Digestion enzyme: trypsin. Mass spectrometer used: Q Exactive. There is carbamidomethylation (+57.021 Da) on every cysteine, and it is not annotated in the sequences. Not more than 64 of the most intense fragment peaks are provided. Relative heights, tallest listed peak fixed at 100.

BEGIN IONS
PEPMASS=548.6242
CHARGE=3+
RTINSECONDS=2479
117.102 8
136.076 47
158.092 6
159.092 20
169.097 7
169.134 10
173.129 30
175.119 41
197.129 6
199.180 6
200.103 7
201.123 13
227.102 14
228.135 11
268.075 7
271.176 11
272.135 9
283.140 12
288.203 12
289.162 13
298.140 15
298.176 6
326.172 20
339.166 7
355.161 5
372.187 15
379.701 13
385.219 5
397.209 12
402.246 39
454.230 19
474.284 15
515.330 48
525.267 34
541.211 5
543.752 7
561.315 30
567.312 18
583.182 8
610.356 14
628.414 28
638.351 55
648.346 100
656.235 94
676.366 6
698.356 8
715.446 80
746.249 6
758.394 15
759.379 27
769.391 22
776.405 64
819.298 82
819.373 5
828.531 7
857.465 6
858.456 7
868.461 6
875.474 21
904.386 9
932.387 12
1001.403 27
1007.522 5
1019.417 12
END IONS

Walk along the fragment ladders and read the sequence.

The precursor has m/z 548.6242 and charge 3+, which gives a neutral mass of 1642.851 Da.

We read the y series from the C-terminus, starting from water plus a proton (19.018):
y1 175.119: +156.101 = R
y2 288.203: +113.084 = L/I
y3 474.284: +186.081 = W
y4 561.315: +87.031 = S
y5 648.346: +87.031 = S
y6 776.405: +128.059 = Q
y7 875.474: +99.069 = V
The gap from the last y ion to the whole peptide (MH+) is 768.38, which corresponds to unidentified residues

b series from the N-terminal end, starting value H+ (1.007):
b2 169.097: +168.090 = a gap that could be A + P
b3 298.140: +129.043 = E
b4 397.209: +99.069 = V
b5 525.267: +128.058 = Q
b6 638.351: +113.084 = L/I
b7 769.391: +131.040 = M
b8 868.461: +99.070 = V

Putting the steps together: (168.090 Da)EVQLMVQSSWLR. This is not a full sequence. Mass does not tell L from I, so L stands for either.

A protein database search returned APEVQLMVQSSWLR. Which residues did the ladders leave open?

168.090 Da is AP, whose residues add up to 168.090.
The whole peptide comes to 1642.850 Da, against 1642.851 measured.

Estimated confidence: 0.99
Ion assignments:
- y1-NH3, 158.092
- immonium W, 159.092
- b2, 169.097
- y1, 175.119
- internal PE, 227.102
- internal VQ, 228.135
- y2-NH3, 271.176
- y2, 288.203
- b3, 298.140
- internal PEV, 326.172
- y6-H2O²⁺, 379.701
- b4, 397.209
- internal PEVQ, 454.230
- y3, 474.284
- b5, 525.267
- y4, 561.315
- internal PEVQL, 567.312
- a6, 610.356
- b6, 638.351
- y5, 648.346
- internal PEVQLM, 698.356
- y6-H2O, 758.394
- y6-NH3, 759.379
- b7, 769.391
- y6, 776.405
- y7-H2O, 857.465
- b8, 868.461
- y7, 875.474